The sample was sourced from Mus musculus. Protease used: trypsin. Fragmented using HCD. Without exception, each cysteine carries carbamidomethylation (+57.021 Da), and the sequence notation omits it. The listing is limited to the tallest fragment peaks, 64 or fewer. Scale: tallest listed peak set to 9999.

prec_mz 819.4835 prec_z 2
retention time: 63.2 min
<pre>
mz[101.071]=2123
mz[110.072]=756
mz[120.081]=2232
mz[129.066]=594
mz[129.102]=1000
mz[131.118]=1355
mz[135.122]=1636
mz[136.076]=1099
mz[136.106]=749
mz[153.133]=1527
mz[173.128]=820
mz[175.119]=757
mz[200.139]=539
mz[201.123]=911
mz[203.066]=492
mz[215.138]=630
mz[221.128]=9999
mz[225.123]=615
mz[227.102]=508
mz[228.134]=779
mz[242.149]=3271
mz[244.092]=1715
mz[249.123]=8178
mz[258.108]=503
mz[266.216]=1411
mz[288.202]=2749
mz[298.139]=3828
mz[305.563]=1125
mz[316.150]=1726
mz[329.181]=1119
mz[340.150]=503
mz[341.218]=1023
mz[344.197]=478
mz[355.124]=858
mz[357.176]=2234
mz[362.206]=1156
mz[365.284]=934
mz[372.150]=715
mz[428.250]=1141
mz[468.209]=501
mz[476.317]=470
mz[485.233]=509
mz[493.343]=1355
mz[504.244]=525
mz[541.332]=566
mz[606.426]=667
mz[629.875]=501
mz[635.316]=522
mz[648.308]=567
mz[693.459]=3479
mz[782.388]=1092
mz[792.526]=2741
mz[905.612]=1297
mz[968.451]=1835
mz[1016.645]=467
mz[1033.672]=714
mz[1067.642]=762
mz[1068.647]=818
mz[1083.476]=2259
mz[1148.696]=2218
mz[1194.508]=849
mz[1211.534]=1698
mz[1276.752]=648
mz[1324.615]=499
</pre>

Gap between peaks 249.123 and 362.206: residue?
The spacing comes out at 113.083. That corresponds to leucine or isoleucine (L/I), residue mass 113.084.

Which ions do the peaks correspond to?
ion	m/z
y1 +K(+6)	153.133
y2 +L	266.216
y3 +V	365.284
y4 +Q	493.343
y5 +L	606.426
y6 +S	693.459
y7 +V	792.526
y8 +L	905.612
y9 +Q	1033.672
y10 +D	1148.696
y11 +Q	1276.752
b2 +TF	249.123
b3 +L	362.206
y1-H2O	135.122
y1-NH3	136.106
y4-NH3	476.317
y9-NH3	1016.645
y11-H2O²⁺	629.875
b3-H2O	344.197
a2	221.128
int(SL-CO)	173.128
int(QV-CO)	200.139
int(SL)	201.123
int(QV)	228.134
int(LQ)	242.149
int(QD)	244.092
int(SLQ)	329.181
int(QLV)	341.218
int(LQD)	357.176
int(QDQ)	372.150
int(QLVS)	428.250
int(LQDQ)	485.233
int(FLQD)	504.244
immonium Q	101.071
immonium F	120.081

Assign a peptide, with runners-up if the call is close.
{"TFLQDQLVSLQVLK(+6)": 0.99}

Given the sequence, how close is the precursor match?
theoretical_mz=819.4820; error=+1.8 ppm.

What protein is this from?
Titin (Ttn, A2ASS6), residues 5329 to 5342.

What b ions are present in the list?
b2 and b3.